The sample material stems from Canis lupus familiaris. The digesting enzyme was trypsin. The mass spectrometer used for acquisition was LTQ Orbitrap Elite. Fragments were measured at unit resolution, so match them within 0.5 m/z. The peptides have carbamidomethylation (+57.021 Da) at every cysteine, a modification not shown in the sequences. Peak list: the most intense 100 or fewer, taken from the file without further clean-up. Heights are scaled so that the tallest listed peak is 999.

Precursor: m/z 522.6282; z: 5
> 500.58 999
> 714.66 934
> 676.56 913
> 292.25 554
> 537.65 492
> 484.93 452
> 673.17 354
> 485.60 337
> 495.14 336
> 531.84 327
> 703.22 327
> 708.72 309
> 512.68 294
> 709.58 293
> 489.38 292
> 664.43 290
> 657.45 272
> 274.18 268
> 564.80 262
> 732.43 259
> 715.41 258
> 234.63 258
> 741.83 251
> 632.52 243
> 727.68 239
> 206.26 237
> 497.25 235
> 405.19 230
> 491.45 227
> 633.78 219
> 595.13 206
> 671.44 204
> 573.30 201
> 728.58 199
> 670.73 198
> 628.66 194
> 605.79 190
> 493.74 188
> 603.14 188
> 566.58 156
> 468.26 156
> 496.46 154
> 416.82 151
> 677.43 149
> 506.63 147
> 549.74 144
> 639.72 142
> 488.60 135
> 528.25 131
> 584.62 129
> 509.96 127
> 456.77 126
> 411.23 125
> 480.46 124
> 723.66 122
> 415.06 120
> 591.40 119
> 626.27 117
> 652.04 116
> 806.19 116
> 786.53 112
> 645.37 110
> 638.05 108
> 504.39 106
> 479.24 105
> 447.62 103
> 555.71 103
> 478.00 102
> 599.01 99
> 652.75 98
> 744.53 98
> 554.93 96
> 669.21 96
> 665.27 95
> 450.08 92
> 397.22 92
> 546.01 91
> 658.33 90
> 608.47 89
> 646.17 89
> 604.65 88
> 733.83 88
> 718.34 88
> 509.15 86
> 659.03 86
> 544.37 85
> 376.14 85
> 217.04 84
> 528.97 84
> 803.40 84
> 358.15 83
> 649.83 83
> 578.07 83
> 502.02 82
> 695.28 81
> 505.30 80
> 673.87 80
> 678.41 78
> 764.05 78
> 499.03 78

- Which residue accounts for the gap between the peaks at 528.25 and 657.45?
  The interval measures 129.20 and matches glutamate (E), residue mass 129.04.

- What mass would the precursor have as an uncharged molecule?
  Mass (neutral) 2608.105 Da, computed as (m/z − 1.00728) × 5.

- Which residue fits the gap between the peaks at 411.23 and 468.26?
  gap=57.03; residue=glycine (G); residue mass=57.02

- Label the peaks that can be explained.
  714.66 is b17+++, 676.56 is b16+++, 292.25 is y5++, 537.65 is b8++ or b12+++, 673.17 is b10++, 657.45 is b5, 274.18 is y2, 564.80 is y10++, 468.26 is y4, 528.25 is b4, 411.23 is y3, 415.06 is b3, 658.33 is b5 isotope

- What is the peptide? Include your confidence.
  {"ERELEECQRNHEGDEDDGHVR": "firm, 99%"}

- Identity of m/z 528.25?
  Identity of m/z 528.25: b4 - the first 4 residues (EREL), charge 1+.

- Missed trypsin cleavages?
  Missed after R2 and R9; count 2.

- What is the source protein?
  E3 ubiquitin-protein ligase CHIP (STUB1, A0A8C0N702), residues 174 to 194.